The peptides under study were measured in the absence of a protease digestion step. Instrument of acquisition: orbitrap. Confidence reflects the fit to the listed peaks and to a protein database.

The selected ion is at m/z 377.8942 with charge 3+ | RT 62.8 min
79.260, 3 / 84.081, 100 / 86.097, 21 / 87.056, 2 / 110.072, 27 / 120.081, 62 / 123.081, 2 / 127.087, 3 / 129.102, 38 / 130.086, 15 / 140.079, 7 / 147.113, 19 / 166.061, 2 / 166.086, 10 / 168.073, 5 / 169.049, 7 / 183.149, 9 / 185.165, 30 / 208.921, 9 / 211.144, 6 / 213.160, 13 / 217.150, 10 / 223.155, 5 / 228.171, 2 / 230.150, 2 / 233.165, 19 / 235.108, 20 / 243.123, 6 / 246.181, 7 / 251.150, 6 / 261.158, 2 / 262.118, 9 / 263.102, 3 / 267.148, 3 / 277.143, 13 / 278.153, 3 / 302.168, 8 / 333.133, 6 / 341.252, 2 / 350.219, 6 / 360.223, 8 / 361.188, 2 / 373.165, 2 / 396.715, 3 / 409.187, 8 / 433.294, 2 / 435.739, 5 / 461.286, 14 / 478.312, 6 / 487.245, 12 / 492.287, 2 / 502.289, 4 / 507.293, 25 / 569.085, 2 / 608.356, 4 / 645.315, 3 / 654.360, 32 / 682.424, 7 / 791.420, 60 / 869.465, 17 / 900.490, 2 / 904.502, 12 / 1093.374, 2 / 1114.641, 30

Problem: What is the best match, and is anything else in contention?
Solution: KVLHFFNVK (prob. 99%)

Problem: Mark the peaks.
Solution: 147.113 (y1), 246.181 (y2), 360.223 (y3), 507.293 (y4), 654.360 (y5), 791.420 (y6), 904.502 (y7), 502.289 (y8++), 228.171 (b2), 341.252 (b3), 478.312 (b4), 129.102 (y1-H2O), 130.086 (y1-NH3), 211.144 (b2-NH3), 461.286 (b4-NH3), 608.356 (b5-NH3), 869.465 (b7-NH3), 185.165 (internal VL-CO), 213.160 (internal VL), 223.155 (internal LH-CO), 251.150 (internal LH), 262.118 (internal FN), 350.219 (internal VLH), 361.188 (internal FNV), 409.187 (internal FFN), 84.081 (immonium K-NH3), 86.097 (immonium L/I), 87.056 (immonium N), 110.072 (immonium H), 120.081 (immonium F)

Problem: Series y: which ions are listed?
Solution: y1, y2, y3, y4, y5, y6, y7 and y8.